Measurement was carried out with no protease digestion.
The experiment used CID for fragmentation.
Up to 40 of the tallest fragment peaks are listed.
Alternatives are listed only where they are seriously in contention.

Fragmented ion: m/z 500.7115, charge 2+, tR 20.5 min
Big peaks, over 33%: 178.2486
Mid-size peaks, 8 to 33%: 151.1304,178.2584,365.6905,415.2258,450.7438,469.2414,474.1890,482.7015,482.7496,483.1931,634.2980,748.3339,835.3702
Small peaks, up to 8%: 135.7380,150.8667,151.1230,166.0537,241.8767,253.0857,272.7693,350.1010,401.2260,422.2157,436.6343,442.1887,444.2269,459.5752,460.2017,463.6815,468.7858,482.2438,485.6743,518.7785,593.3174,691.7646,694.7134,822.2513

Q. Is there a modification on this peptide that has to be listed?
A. Yes. To report: cyclisation to pyroglutamate on the N-terminus and oxidation on M9.

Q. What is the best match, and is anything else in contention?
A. (pyro)-QPRGPDNSM(ox) - 0.99

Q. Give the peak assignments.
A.
y1+: 166.0537
y2+: 253.0857
y3-NH3+: 350.1010
b4+: 422.2157
b6+: 634.2980
b7+: 748.3339
b8+: 835.3702

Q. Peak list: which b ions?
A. b4, b6, b7 and b8.

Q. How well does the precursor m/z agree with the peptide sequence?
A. A theoretical m/z of 500.7113 puts the error at +0.5 ppm.

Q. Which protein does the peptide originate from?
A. Cold shock domain-containing protein E1 (CSDE1, O75534), residues 775 to 783.